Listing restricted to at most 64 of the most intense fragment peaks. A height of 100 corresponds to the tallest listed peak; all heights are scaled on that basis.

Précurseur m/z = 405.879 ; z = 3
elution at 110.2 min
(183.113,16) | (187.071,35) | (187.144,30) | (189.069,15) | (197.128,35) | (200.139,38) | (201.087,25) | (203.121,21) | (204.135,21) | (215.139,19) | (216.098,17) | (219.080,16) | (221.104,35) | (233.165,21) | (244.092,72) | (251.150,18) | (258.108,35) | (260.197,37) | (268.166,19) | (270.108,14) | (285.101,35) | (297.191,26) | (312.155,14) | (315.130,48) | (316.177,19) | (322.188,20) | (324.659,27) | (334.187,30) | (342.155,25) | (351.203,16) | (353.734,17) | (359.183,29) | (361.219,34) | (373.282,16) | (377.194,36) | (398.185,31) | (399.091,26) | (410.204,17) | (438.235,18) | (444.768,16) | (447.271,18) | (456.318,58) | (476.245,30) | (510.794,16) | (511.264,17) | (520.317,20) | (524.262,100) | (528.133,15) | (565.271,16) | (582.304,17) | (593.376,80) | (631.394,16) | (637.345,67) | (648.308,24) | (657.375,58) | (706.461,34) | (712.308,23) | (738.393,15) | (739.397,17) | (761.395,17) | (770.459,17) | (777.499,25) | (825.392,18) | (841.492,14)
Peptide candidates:
* MGGEAIHM[+15.9949]LLK: highly likely, 90%
Modified residues: oxidation on M8
Elemental formula: C52H90N14O15S2
Intensity explained: 23%
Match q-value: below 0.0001
Measured neutral mass: 1214.615 Da
Residues the ladder does not order: M1-G2, G3-E4, L10-K11
Peaks accounted for: {"593.38": "y5-CH4SO", "456.32": "y4-CH4SO", "657.38": "y5", "260.20": "y2", "706.46": "y6-CH4SO", "187.14": "y3^2+", "777.50": "y7-CH4SO", "520.32": "y4", "770.46": "y6", "373.28": "y3", "189.07": "b2", "841.49": "y7"}

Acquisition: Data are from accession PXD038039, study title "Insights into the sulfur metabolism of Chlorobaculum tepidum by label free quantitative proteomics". Species of origin: Chlorobaculum tepidum TLS. Sample details: material: whole cell lysate; time: 40 hours post incubation. Proteolytic enzyme: trypsin. Fragmentation = HCD.